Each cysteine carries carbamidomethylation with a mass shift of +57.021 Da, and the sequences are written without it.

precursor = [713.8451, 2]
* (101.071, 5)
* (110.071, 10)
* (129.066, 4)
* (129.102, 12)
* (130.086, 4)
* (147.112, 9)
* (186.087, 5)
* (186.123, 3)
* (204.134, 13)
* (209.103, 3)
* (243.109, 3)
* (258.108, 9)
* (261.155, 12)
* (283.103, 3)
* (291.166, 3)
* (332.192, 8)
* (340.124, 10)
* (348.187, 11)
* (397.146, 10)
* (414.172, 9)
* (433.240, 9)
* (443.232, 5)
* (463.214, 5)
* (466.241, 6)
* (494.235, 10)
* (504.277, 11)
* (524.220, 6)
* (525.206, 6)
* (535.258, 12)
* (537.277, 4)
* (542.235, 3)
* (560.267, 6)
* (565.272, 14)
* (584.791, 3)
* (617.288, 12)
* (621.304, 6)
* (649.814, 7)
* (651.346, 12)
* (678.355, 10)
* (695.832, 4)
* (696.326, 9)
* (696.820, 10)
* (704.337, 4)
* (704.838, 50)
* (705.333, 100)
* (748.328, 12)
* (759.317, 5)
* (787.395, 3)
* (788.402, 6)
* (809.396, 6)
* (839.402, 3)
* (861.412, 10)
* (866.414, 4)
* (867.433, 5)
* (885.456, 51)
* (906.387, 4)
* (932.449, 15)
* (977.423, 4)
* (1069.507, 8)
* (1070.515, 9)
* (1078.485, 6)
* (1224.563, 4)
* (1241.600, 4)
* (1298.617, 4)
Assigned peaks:
  147.112 y1 +K
  204.134 y2 +G
  261.155 y3 +G
  332.192 y4 +A
  433.240 y5 +T
  504.277 y6 +A
  651.346 y7 +F
  788.402 y8 +H
  885.456 y9 +P
  443.232 y9++
  1241.600 y14
  621.304 y14++
  1298.617 y15 +G
  649.814 y15++
  186.087 b2 +QG
  243.109 b3 +G
  414.172 b6 +GGG
  542.235 b7 +Q
  129.102 y1-H2O
  130.086 y1-NH3
  186.123 y2-H2O
  1224.563 y14-NH3
  283.103 b4-NH3
  340.124 b5-NH3
  397.146 b6-NH3
  524.220 b7-H2O
  525.206 b7-NH3
  759.317 b9-NH3
  906.387 b10-NH3
  977.423 b11-NH3
  101.071 a1
  704.838 precursor-H2O++
  705.333 precursor-NH3++
  129.066 AG internal
  110.071 imm H
Best hit: QGGGGGQPHFATAGGK (confidence 99%)
Mods: none; Order not fixed by the main ion series: none

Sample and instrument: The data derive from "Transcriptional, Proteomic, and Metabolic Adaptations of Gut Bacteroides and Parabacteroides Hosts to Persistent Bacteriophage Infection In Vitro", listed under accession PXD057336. Protease: trypsin. Fragmentation by HCD; spectra measured on Orbitrap Exploris 480.